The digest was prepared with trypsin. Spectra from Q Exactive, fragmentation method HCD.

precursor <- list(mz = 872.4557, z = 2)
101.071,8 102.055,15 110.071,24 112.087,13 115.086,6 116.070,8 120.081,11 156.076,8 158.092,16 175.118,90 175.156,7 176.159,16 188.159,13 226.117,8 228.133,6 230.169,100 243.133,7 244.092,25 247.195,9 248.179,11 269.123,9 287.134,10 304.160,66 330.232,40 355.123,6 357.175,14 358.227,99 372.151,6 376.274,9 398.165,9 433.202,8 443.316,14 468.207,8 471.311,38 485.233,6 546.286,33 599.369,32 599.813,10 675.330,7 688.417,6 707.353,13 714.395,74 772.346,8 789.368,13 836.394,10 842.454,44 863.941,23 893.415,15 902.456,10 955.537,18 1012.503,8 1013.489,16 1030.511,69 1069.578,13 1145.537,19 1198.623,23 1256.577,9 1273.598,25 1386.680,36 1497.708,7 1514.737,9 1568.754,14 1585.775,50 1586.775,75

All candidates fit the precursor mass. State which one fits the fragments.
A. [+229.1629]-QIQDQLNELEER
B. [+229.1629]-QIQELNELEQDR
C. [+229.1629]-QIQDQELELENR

[+229.1629]-QIQDQLNELEER, choice A. Matched b and y ion counts: 19 for A, 9 for B and 11 for C.

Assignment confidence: 99%
Fragment ions:
  175.12 y1
  304.16 y2
  433.20 y3
  546.29 y4
  675.33 y5
  789.37 y6
  902.46 y7
  1030.51 y8
  1145.54 y9
  1273.60 y10
  1386.68 y11
  358.23 b1
  471.31 b2
  599.37 b3
  714.40 b4
  842.45 b5
  955.54 b6
  1069.58 b7
  1198.62 b8
  158.09 y1-NH3
  287.13 y2-NH3
  772.35 y6-NH3
  1012.50 y8-H2O
  1013.49 y8-NH3
  1256.58 y10-NH3
  330.23 a1
  443.32 a2
  863.94 parent-NH3²⁺
  228.13 internal-LN
  243.13 internal-EL
  244.09 internal-QD
  357.18 internal-IQD
  372.15 internal-QDQ
  485.23 internal-IQDQ
  101.07 immonium Q
  102.06 immonium E
  112.09 immonium R-NH3
  230.17 cleaved tag